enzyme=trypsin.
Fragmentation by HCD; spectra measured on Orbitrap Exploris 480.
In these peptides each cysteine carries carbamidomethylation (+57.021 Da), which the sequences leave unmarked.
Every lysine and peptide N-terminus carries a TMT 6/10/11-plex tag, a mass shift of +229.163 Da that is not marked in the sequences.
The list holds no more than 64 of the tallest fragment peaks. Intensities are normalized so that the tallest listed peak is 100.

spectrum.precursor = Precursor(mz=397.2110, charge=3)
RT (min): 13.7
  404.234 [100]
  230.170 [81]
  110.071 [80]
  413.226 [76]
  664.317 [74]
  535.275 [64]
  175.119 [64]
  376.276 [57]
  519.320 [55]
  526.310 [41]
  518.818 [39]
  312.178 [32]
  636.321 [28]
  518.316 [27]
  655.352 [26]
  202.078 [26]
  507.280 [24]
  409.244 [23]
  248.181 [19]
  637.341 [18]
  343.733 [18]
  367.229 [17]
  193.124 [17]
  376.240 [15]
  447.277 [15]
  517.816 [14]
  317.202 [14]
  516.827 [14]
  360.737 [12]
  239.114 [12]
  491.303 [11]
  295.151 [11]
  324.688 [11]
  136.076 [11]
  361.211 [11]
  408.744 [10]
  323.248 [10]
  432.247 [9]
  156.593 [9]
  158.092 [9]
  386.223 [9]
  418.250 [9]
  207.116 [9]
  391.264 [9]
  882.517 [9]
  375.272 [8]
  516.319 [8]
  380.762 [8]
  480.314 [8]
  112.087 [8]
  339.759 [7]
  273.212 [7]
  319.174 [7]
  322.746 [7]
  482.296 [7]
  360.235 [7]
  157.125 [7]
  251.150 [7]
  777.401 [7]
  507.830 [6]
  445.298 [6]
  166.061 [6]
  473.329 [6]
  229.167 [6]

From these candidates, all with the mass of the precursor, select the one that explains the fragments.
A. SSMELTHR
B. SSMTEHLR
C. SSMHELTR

Answer: A, SSMELTHR.

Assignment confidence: confident
Ions assigned: immonium H 110.071 | immonium R-NH3 112.087 | y(2)^2 156.593 | y(1)-NH3 158.092 | y(1) 175.119 | y(3)^2 207.116 | intact tag 230.170 | int(TH) 239.114 | y(2)-NH3 295.151 | y(2) 312.178 | b(1) 317.202 | y(5)-H2O^2 319.174 | a(2) 376.240 | b(2)-H2O 386.223 | b(2) 404.234 | y(3) 413.226 | a(3) 507.280 | y(4) 526.310 | b(3) 535.275 | a(4) 636.321 | y(5)-H2O 637.341 | y(5) 655.352 | b(4) 664.317 | b(5) 777.401